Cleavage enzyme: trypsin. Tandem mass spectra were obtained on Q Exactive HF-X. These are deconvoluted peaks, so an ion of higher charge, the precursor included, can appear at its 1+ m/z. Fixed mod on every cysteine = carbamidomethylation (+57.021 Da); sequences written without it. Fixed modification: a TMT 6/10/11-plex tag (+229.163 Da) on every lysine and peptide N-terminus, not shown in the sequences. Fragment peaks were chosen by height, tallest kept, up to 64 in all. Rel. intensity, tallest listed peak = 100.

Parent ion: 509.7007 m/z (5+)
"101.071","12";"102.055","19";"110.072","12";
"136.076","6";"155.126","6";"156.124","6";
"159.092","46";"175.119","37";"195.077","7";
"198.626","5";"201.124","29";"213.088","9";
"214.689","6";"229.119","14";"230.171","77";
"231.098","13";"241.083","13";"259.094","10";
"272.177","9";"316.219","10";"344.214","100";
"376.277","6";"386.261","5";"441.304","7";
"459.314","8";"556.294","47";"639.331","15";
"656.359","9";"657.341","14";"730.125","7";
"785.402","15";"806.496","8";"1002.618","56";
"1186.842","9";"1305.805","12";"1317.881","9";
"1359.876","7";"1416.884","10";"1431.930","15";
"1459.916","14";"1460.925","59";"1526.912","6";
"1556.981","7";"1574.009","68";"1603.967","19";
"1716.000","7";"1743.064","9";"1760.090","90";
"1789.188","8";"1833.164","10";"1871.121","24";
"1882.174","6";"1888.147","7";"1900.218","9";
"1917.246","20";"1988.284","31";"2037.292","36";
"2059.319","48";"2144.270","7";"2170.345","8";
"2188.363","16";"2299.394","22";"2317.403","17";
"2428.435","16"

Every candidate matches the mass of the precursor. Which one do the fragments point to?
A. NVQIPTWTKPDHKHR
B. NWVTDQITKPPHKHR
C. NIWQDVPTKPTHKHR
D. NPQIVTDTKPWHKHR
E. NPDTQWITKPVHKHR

Answer E: NPDTQWITKPVHKHR.

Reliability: 0.99
Explained peaks: [(344.214, "b1"), (1760.090, "y10"), (230.171, "cleaved tag"), (1574.009, "y9"), (1460.925, "y8"), (1002.618, "y6"), (556.294, "b3"), (159.092, "immonium W"), (175.119, "y1"), (1871.121, "y11-NH3"), (785.402, "b5"), (639.331, "b4-H2O"), (657.341, "b4"), (101.071, "immonium Q"), (110.072, "immonium H"), (316.219, "a1"), (213.088, "int. PD"), (1743.064, "y10-NH3"), (806.496, "y4"), (459.314, "int. TK"), (1359.876, "y7"), (441.304, "int. TK-H2O"), (1888.147, "y11"), (1556.981, "y9-NH3")]